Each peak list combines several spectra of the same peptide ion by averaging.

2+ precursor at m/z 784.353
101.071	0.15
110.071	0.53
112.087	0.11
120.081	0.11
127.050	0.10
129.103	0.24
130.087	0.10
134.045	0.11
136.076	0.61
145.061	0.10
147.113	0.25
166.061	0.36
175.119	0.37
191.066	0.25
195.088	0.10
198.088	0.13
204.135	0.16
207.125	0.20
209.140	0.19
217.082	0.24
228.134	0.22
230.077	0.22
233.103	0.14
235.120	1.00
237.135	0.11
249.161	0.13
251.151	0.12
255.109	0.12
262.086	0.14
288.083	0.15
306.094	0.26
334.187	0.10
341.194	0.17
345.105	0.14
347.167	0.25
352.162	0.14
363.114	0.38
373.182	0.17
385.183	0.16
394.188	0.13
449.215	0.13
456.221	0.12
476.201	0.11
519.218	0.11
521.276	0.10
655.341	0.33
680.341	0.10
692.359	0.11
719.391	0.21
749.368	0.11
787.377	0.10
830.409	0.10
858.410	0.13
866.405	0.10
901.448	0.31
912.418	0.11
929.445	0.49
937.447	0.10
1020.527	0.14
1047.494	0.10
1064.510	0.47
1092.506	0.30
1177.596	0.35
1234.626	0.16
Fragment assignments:
m/z 134.05: y1 +D
m/z 191.07: y2 +G
m/z 306.09: y3 +N[+0.9840]
m/z 363.11: y4 +G
m/z 476.20: y5 +I
m/z 373.18: b3 +RTD
m/z 787.38: b7
m/z 394.19: b7^2
m/z 858.41: b8 +A
m/z 929.45: b9 +A
m/z 1092.51: b10 +Y
m/z 288.08: y3-H2O
m/z 345.11: y4-H2O
m/z 385.18: b7-H2O^2
m/z 912.42: b9-NH3
m/z 456.22: b9-H2O^2
m/z 830.41: a8
m/z 901.45: a9
m/z 1064.51: a10
m/z 230.08: internal GN[+0.9840]G
m/z 101.07: Imm-Q
m/z 112.09: Imm-R-NH3
m/z 136.08: Imm-Y
Potential peptides:
#1 RTDAQNTAAYIGN[+0.9840]GD (very strong, 99%)
Mods: deamidation on N13
Theoretical neutral mass: 1566.6910 Da
Protein match: Outer membrane porin C (ompC, P06996)
Organism: Escherichia coli

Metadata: Organism of origin: Escherichia coli. Spectra were acquired by HCD fragmentation.